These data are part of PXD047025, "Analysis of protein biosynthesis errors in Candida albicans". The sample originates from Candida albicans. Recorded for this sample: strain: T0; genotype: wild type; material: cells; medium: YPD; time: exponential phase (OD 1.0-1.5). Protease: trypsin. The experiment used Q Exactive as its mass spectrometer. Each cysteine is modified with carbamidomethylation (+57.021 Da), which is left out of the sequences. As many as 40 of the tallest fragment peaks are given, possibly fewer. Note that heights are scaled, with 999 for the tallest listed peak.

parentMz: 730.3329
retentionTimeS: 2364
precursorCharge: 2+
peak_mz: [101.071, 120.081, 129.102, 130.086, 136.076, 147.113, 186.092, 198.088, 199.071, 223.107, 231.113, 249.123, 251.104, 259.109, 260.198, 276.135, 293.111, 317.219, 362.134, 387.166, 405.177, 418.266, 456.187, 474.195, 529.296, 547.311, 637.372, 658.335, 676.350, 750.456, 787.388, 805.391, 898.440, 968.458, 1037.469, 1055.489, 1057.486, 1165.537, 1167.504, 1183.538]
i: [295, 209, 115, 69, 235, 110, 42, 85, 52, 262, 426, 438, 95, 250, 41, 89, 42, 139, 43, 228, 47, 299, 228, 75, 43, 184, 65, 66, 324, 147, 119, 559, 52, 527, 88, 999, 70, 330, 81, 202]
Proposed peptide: EFQSYEEETGLK (prob. 99%)
Modifications: none | Elemental formula: C64H94N14O25 | Error: -0.1 ppm | Share of listed intensity explained: 83% | Source protein: Altered inheritance of mitochondria protein 36, mitochondrial (AIM36, Q5ALN1) | Stretches of unproven order: E1-F2
What each peak is:
ion	m/z
y1	147.113
y2	260.198
y3	317.219
y4	418.266
y5	547.311
y6	676.350
y7	805.391
y8	968.458
y9	1055.489
y10	1183.538
b3	405.177
y1-H2O	129.102
y1-NH3	130.086
y5-H2O	529.296
y6-H2O	658.335
y7-H2O	787.388
y9-H2O	1037.469
y10-H2O	1165.537
b2-H2O	259.109
b3-H2O	387.166
b4-H2O	474.195
a2	249.123
int SY-CO	223.107
int SY	251.104
int FQ	276.135
int YE	293.111
imm(Q)	101.071
imm(F)	120.081
imm(Y)	136.076